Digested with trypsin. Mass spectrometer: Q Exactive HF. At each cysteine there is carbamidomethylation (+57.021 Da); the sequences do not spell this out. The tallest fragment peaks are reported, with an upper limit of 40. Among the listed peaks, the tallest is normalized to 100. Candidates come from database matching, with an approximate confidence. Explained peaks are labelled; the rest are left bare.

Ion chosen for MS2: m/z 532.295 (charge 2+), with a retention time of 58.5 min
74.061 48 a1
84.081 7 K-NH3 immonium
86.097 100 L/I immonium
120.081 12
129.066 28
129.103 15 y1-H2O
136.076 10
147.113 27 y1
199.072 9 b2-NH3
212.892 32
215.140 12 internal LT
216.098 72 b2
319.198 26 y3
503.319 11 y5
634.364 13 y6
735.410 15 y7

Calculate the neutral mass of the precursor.
By the relation M = (m/z − 1.00728) × 2, M is 1062.575 Da.

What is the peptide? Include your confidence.
TNLTMALTAK, 99%